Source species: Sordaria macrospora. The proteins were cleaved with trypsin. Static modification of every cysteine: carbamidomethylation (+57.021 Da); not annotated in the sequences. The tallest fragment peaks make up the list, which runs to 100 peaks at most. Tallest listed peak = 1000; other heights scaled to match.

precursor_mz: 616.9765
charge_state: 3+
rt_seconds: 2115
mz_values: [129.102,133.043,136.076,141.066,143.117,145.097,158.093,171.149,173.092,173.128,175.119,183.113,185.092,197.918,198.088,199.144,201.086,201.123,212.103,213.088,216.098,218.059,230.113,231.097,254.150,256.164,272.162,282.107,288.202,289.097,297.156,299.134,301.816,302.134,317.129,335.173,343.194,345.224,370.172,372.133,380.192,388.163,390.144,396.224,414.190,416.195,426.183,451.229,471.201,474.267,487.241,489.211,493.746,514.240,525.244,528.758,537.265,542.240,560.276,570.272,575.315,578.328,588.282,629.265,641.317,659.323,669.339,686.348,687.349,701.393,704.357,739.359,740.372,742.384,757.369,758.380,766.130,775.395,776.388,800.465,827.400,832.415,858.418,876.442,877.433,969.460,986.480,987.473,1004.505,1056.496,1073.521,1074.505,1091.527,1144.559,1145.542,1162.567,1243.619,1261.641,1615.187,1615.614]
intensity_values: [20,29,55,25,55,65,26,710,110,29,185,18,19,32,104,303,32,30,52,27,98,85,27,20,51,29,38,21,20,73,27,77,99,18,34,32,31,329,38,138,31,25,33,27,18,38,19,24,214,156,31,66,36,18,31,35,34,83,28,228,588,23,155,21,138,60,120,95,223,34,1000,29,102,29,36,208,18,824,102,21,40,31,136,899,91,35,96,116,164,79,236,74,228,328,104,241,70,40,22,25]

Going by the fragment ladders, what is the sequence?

From precursor m/z 616.9765 and charge 3+, the neutral mass comes to 1847.908 Da.

y series, reading in from the C-terminus, initial value water plus a proton (19.018):
y1 175.119: +156.101 = R
y2 288.202: +113.083 = L/I
y3 345.224: +57.022 = G
y4 474.267: +129.043 = E
y5 575.315: +101.048 = T
y6 704.357: +129.042 = E
y7 775.395: +71.038 = A
y8 876.442: +101.047 = T
y9 1004.505: +128.063 = Q
y10 1091.527: +87.022 = S
y11 1162.567: +71.040 = A
y12 1261.641: +99.074 = V
Final y -> MH+: 587.27 = a stretch that the mass alone does not identify

From the N-terminus, the b series, with one proton (1.007) as its origin:
b2 199.144: +198.137 = a gap consistent with V + V
b3 256.164: +57.020 = G
b4 416.195: +160.031 = C(+57.02)
b6 588.282: +172.087 = a gap that could be A + T
b7 687.349: +99.067 = V
b8 758.380: +71.031 = A

These steps get as far as (198.137 Da)GC(172.087 Da)VASQTAETEGLR, leaving the gaps open. Read L as L or I.

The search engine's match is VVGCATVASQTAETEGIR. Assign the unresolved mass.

VV accounts for the 198.137 gap (calc. 198.137).
AT accounts for the 172.087 gap (calc. 172.085).
Total: 1847.905 Da calculated, 1847.908 Da from the precursor.

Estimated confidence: 99%
Peak annotations:
175.119 → y(1)
288.202 → y(2)
345.224 → y(3)
474.267 → y(4)
575.315 → y(5)
704.357 → y(6)
775.395 → y(7)
876.442 → y(8)
1004.505 → y(9)
1091.527 → y(10)
1162.567 → y(11)
1261.641 → y(12)
199.144 → b(2)
256.164 → b(3)
416.195 → b(4)
588.282 → b(6)
687.349 → b(7)
758.380 → b(8)
158.093 → y(1)-17
686.348 → y(6)-18
986.480 → y(9)-18
987.473 → y(9)-17
493.746 → y(9)-18^2+
1073.521 → y(10)-18
537.265 → y(10)-18^2+
1144.559 → y(11)-18
1243.619 → y(12)-18
570.272 → b(6)-18
669.339 → b(7)-18
740.372 → b(8)-18
827.400 → b(9)-18
171.149 → a(2)
145.097 → int. AT-28
173.092 → int. AT
173.128 → int. TV-28
183.113 → int. TV-18
198.088 → int. SQ-18
201.086 → int. AE
201.123 → int. TV
212.103 → int. QT-18
213.088 → int. ET-18
216.098 → int. SQ
218.059 → int. GC
230.113 → int. QT
231.097 → int. ET
254.150 → int. ATV-18
272.162 → int. ATV
289.097 → int. GCA
302.134 → int. TAE
317.129 → int. VGC
343.194 → int. ATVA
388.163 → int. VGCA
390.144 → int. GCAT
133.043 → imm C(cam)